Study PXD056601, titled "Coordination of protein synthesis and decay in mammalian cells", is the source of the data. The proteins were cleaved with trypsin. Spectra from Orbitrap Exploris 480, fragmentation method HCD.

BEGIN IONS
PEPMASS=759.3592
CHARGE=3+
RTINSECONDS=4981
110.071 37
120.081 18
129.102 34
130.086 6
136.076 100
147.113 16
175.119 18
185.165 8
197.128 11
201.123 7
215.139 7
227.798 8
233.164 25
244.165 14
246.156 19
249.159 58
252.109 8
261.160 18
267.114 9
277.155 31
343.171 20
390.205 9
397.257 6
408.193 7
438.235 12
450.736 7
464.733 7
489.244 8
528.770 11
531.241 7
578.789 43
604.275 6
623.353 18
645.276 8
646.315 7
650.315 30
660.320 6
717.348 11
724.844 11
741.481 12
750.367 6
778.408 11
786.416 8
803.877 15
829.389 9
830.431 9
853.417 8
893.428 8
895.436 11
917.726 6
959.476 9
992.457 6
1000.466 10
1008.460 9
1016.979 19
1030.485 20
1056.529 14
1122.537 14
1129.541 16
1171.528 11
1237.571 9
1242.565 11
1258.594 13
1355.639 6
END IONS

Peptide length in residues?
It contains 18 residues.

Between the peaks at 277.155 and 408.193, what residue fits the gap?
For a gap of 131.038, the match is methionine (M), with residue mass 131.040.

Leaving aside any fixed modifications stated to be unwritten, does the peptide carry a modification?
No, none to report.

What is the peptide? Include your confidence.
YLMYVHNLAYDDKPDYQK
Estimated confidence: 0.99

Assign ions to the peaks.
{"110.071": "imm. H", "129.102": "y(1)-H2O", "130.086": "y(1)-NH3", "136.076": "imm. Y", "147.113": "y(1)", "249.159": "a(2)", "252.109": "int. HN", "277.155": "b(2)", "408.193": "b(3)", "438.235": "y(3)", "531.241": "int. MYVH", "650.315": "y(5)", "778.408": "y(6)", "803.877": "y(13)++", "853.417": "y(14)++", "893.428": "y(7)", "992.457": "b(16)-H2O++", "1000.466": "y(16)++", "1008.460": "y(8)", "1171.528": "y(9)", "1242.565": "y(10)", "1355.639": "y(11)"}
Looks chimeric with: FLEVDEYPEHIK (2+, m/z 759.88): b(2) 261.160, b(3) 390.205, y(3) 397.257, y(5) 623.353, y(6) 786.416, y(8) 1030.485, y(10) 1258.594